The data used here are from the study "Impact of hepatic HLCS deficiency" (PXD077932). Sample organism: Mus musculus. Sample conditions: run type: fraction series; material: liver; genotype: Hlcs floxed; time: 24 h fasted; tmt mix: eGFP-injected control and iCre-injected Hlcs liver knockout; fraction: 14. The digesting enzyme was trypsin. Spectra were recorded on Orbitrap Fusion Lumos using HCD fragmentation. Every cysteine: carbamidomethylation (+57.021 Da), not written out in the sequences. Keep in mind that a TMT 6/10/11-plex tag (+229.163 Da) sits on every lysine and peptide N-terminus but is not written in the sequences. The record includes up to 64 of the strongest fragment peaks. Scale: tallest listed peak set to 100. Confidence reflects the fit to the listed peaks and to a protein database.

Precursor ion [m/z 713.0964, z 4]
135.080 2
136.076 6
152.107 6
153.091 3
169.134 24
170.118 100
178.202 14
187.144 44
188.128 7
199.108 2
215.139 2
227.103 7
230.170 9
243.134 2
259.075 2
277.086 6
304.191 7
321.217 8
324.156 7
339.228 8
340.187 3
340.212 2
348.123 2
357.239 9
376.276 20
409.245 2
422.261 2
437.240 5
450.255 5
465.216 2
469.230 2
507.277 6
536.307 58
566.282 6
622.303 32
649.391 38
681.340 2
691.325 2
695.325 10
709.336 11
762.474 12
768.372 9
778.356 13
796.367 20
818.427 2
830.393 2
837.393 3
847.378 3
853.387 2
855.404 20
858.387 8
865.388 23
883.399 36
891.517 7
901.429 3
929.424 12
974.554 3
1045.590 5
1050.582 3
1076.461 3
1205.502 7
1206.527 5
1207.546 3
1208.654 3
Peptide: GYGDSSSPPEIEEYAM(ox)ELLCK (0.99)
Precursor error: +0.4 ppm
Explained intensity: 58%
Backbone bonds with an ion: 11 of 20
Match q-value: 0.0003
Protein: Bifunctional epoxide hydrolase 2 (Ephx2, P34914)
Location: 293-313
Species: Mus musculus
Residues the ladder does not order: G1-Y2, P8-M16
Explained peaks:
536.31	y2
649.39	y3
883.40	b7
622.30	b4
865.39	b7-H2O
376.28	y1
796.37	b6
855.40	a7
778.36	b6-H2O
762.47	y4
709.34	b5
695.33	int PPEIEE
230.17	tag ion
768.37	a6
891.52	y5
227.10	int PE
324.16	int PPE
566.28	int PPEIE
277.09	int M(ox)E
136.08	imm(Y)
507.28	b3
450.26	b2
437.24	int PPEI
1045.59	y7-CH4SO
974.55	y6-CH4SO
340.19	int PEI
1208.65	y8-CH4SO
422.26	a2
259.08	int M(ox)E-H2O
469.23	int PEIE
681.34	a5
199.11	int PE-CO
348.12	int AM(ox)E
243.13	int EI
215.14	int EI-CO
691.33	b5-H2O